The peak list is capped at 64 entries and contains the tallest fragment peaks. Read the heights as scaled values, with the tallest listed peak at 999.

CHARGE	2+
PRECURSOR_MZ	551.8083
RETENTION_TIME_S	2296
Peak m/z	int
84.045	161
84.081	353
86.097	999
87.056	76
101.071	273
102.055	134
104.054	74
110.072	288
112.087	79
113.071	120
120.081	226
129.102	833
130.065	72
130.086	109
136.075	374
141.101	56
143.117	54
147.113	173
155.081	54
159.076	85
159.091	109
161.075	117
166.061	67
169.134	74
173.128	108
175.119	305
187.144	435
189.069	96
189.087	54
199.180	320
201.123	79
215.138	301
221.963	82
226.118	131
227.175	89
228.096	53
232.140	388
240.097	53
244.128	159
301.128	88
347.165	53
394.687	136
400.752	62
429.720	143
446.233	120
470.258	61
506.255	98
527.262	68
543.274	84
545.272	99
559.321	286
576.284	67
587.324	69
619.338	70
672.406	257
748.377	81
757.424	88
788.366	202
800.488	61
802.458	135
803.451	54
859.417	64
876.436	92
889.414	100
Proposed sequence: SIETLLEAAR
Conf.: 0.98
Mods: none
Chemical formula: C47H83N13O17
Calculated monoisotopic mass: 1101.6030 Da
Precursor error: -0.9 ppm
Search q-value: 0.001
Taxon: Homo sapiens
Neutral mass: 1101.602 Da
Residues the ladder does not order: S1-I2, E3-T4, E7-A9
Peak assignments: y1 175.119; y4 446.233; y5 559.321; y6 672.406; b2 201.123; a2 173.128; E-H2O immonium 84.045; L/I immonium 86.097; E immonium 102.055; R-NH3 immonium 112.087

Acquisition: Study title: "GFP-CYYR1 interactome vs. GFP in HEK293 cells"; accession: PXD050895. Source species: Homo sapiens. Experimental condition: strain: HEK293; material: cell lysate; extract: GFP-Trap affinity pull-down. Digestion was done with trypsin. The instrument in this experiment was Q Exactive HF-X; ions were fragmented by HCD.